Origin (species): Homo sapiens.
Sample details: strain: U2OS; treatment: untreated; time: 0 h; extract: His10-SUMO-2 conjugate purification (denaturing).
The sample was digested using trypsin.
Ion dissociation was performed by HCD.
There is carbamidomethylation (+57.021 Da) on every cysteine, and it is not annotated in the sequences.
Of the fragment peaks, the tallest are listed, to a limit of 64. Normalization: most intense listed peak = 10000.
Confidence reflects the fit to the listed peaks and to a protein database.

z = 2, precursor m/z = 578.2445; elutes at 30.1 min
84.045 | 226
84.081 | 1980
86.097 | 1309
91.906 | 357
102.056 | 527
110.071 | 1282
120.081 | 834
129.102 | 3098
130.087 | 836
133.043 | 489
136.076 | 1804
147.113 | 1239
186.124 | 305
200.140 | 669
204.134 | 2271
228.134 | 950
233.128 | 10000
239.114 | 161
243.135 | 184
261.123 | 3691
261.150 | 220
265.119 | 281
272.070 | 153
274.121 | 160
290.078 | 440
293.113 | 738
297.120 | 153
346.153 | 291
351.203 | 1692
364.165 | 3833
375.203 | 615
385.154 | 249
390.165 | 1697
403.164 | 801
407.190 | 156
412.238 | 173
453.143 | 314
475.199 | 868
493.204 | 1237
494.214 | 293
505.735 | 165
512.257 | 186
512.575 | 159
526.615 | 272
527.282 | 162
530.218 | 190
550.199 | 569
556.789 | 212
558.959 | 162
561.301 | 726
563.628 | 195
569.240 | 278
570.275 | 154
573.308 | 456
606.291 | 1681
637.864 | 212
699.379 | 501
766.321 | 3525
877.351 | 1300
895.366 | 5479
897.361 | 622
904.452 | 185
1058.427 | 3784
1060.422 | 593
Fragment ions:
84.045  imm E-H2O
84.081  imm K-NH3
86.097  imm L/I
102.056  imm E
129.102  y1-H2O
130.087  y1-NH3
133.043  imm C(cam)
136.076  imm Y
147.113  y1
186.124  y2-H2O
204.134  y2
233.128  a2
243.135  int. LE
261.123  b2
265.119  int. YE-CO
272.070  int. EC-H2O
274.121  int. CL
290.078  int. EC
293.113  int. YE
346.153  y3-H2O
364.165  y3
385.154  int. ECL-H2O
390.165  b3
403.164  int. ECL
453.143  int. YEC
475.199  y4-H2O
493.204  y4
550.199  b4
569.240  p-H2O++
606.291  y5
766.321  y6
877.351  y7-H2O
895.366  y7
1058.427  y8
Call: PYECLECGK (70%); else PYECLQ(+0.98)CGK (10%); else PYECIQ(+0.98)CGK (10%)
Precursor neutral mass: 1154.474 Da